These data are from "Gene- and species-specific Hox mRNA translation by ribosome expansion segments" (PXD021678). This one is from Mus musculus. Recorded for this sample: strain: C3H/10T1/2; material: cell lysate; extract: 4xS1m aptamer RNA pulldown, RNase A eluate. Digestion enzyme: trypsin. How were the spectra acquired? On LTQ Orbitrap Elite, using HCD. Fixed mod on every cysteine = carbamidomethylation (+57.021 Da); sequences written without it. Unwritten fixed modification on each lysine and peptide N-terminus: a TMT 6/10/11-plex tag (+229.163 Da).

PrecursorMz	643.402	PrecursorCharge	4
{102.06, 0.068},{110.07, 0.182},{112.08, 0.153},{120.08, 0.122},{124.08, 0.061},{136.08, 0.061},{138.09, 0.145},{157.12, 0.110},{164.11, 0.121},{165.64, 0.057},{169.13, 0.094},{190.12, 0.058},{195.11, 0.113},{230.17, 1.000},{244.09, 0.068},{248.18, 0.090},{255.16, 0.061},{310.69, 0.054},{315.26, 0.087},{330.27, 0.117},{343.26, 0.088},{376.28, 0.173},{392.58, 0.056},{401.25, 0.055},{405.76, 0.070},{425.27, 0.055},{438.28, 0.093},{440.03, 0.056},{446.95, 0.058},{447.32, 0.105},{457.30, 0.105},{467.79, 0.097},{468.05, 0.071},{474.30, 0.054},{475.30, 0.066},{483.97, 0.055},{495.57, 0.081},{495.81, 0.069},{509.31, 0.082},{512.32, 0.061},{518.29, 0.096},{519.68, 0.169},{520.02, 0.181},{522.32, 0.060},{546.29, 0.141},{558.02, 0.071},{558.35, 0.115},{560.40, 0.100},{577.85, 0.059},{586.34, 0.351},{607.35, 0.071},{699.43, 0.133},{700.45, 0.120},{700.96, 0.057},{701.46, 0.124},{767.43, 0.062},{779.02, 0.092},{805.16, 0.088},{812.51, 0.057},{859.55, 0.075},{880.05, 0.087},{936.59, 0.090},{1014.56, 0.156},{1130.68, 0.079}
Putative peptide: INEILSN(+0.98)ALKRGEIIAK
Reliability: firm
Other contenders: nothing close
Mods: deamidation on N7 | Chemical formula: C107[13C]12H207N26[15N]3O32 | Bond coverage: 11 of 16 | From protein: Heterogeneous nuclear ribonucleoprotein M (Hnrnpm, Q9D0E1) | Position in protein: 371-387 | Observed mass: 2569.579 Da
Fragment ions: immonium E = 102.06 | cleaved tag = 230.17 | a1 = 315.26 | b1 = 343.26 | y1 = 376.28 | y2 = 447.32 | b2 = 457.30 | y10^3 = 519.68 | y10^3+i = 520.02 | y11^3 = 558.02 | a3 = 558.35 | y3 = 560.40 | b3 = 586.34 | b4 = 699.43 | y10^2 = 779.02 | b5 = 812.51 | y6 = 859.55 | y12^2 = 880.05 | y13^2 = 936.59 | b7 = 1014.56